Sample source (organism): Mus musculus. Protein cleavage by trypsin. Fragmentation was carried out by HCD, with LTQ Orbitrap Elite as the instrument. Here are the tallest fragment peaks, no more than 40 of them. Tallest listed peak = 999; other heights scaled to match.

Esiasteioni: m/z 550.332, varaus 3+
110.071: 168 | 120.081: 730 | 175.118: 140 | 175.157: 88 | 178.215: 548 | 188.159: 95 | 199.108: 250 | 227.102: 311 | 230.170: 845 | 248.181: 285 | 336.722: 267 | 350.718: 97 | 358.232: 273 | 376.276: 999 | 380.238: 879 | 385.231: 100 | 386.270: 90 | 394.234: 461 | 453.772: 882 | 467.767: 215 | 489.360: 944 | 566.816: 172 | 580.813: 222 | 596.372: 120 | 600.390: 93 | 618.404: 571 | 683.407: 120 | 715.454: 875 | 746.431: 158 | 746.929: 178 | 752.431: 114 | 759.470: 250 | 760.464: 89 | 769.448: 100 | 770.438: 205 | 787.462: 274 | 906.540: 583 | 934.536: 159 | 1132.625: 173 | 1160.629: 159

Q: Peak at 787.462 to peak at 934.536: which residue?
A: The observed gap, 147.074, agrees with the residue mass of phenylalanine (F), 147.068.

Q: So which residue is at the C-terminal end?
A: Lysine, K.

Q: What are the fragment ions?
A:
120.081  F immonium
199.108  int. PE-CO
227.102  int. PE
230.170  cleaved tag
350.718  b4++
358.232  y4++
376.276  y1
385.231  b5-H2O++
386.270  b1
394.234  b5++
467.767  b6++
489.360  y2
580.813  b8++
596.372  b3-NH3
600.390  y3-H2O
618.404  y3
683.407  b4-NH3
715.454  y4
759.470  a5
769.448  b5-H2O
770.438  b5-NH3
787.462  b5
906.540  a6
934.536  b6
1132.625  a8
1160.629  b8

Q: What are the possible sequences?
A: (+229.16)-RVQSSFPEIK(+229.16) (prob. 99%)